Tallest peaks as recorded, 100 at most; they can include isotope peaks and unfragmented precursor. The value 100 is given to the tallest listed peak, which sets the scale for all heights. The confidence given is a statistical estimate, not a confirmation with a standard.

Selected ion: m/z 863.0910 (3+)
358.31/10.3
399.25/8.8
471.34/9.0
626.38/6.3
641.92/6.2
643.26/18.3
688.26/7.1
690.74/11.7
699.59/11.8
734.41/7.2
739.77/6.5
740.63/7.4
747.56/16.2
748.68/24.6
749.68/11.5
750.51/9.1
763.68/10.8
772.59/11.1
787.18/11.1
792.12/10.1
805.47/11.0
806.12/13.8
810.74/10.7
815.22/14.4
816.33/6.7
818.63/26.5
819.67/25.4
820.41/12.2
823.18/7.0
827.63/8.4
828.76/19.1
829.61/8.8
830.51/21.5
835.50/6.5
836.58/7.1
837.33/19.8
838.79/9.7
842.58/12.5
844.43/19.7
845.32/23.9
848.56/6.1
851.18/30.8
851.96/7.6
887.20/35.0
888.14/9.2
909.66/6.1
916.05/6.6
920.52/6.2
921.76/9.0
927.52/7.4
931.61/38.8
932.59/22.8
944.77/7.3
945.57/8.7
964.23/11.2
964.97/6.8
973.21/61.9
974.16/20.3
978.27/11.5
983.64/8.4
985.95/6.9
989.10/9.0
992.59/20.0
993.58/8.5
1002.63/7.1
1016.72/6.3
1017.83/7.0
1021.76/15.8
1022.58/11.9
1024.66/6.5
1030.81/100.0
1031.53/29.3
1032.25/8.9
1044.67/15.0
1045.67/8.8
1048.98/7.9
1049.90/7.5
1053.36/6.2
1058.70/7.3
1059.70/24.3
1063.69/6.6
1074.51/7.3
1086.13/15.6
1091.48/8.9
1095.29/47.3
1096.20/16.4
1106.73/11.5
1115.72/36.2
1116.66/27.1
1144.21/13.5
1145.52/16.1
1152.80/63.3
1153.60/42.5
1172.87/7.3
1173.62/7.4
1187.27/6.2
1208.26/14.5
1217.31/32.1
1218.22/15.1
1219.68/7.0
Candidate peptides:
#1 GPEDEDGDYIVDHTIIAYLLNPK (prob. 0.99)
PTMs: none
Elemental formula: C116H175N27O40
Mass error: +0.9 ppm
Share of listed intensity explained: 43%
Bond coverage: 19 of 22
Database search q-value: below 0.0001
Measured neutral mass: 2586.251 Da
Order not shown by the fragments: G1-P2, H13-T14, P22-K23
What each peak is: y3 = 358.31 | b4 = 399.25 | y4 = 471.34 | y11²⁺ = 641.92 | b6 = 643.26 | y12²⁺ = 699.59 | y6 = 747.56 | b14²⁺ = 772.59 | y14²⁺ = 805.47 | b8 = 815.22 | b8 iso1 = 816.33 | y7 = 818.63 | y15²⁺ = 887.20 | y8 = 931.61 | y8 iso1 = 932.59 | y16²⁺ = 944.77 | y17²⁺ = 973.21 | b9 = 978.27 | b18²⁺ = 1002.63 | y18²⁺ = 1030.81 | y9 = 1044.67 | y9 iso1 = 1045.67 | b10 = 1091.48 | y19²⁺ = 1095.29 | b20-H2O²⁺ = 1106.73 | b20²⁺ = 1115.72 | y20²⁺ = 1152.80 | b21²⁺ = 1172.87 | y21²⁺ = 1217.31

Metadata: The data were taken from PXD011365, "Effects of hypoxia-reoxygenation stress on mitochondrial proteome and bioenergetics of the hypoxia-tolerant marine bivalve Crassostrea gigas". The sample analysed here came from Magallana gigas. Conditions of this sample: material: gill mitochondria; extract: phosphoprotein-enriched mitochondrial proteins. Peptides were produced with trypsin as the protease. Fragments were measured at unit resolution, so match them within 0.5 m/z.